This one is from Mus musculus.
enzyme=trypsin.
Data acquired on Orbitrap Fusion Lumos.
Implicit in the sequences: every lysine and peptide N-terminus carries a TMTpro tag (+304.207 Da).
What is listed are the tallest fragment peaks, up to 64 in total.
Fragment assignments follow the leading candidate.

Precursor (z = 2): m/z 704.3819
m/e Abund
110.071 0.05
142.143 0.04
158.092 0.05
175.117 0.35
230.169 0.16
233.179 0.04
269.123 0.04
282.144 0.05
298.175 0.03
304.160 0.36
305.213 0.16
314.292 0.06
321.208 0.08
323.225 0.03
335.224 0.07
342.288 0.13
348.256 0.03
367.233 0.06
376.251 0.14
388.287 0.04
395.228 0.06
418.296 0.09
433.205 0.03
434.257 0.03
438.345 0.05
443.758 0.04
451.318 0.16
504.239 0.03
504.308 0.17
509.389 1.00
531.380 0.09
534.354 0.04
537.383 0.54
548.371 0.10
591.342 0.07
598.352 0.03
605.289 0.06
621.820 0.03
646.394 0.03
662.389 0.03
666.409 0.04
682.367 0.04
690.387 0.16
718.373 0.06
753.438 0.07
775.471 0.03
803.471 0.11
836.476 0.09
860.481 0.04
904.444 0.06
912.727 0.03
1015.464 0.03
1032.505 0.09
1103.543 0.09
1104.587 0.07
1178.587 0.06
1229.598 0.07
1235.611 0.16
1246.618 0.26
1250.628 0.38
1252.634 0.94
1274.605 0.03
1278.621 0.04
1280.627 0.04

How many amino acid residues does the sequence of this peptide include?
It contains 9 residues.

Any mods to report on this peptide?
No modifications to list.

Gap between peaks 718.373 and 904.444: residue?
Subtraction gives 186.071, which matches the residue mass of tryptophan (W) (186.079).

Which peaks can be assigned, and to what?
158.092 y1-NH3
175.117 y1
304.160 y2
305.213 cleaved tag
348.256 a1
376.251 b1
433.205 y3
504.239 y4
504.308 b2
605.289 y5
662.389 a3
690.387 b3
718.373 y6
775.471 a4
803.471 b4
904.444 y7
1032.505 y8
1104.587 b7

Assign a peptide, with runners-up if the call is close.
AQWLTAEER
P(correct): 0.99
Could also be: none in contention

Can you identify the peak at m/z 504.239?
That's y4 at m/z 504.239, in other words the last 4 residues (AEER), charge 1+.